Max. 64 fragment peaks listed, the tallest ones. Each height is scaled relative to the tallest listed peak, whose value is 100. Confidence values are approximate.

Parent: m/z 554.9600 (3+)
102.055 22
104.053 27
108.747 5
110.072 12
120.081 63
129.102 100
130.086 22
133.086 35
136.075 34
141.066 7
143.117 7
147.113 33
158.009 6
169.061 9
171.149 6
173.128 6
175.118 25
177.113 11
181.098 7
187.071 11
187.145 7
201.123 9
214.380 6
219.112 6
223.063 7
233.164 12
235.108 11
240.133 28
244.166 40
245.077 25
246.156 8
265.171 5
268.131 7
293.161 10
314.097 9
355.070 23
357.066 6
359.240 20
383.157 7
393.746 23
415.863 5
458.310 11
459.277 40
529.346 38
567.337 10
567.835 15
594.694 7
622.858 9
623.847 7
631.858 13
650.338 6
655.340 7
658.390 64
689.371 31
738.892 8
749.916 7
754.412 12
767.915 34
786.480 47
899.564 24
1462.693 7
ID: EGVDESFIKEAVLAR, 99%
PTMs: none
Elemental formula: C73H119N19O25
Calculated mass: 1661.8625 Da
Precursor mass error: -2.6 ppm
Cleavages seen: 12 of 14
Protein: HEAT repeat-containing protein 1 (HEATR1, Q9H583)
Residues: 511-525
Measured neutral mass: 1661.858 Da
Stretches of unproven order: E1-G2, S6-F7
Assignments: 102.055: a1 | 120.081: imm. F | 169.061: b2-H2O | 175.118: y1 | 187.071: b2 | 235.108: int(SF) | 245.077: int(DE) | 246.156: y2 | 265.171: y5²⁺ | 268.131: b3-H2O | 359.240: y3 | 383.157: b4-H2O | 393.746: y7²⁺ | 458.310: y4 | 529.346: y5 | 567.337: y10²⁺ | 622.858: y11-H2O²⁺ | 631.858: y11²⁺ | 658.390: y6 | 689.371: y12²⁺ | 786.480: y7 | 899.564: y8

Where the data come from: Sample source (organism): Homo sapiens. The proteins underwent trypsin digestion. Ions fragmented via HCD.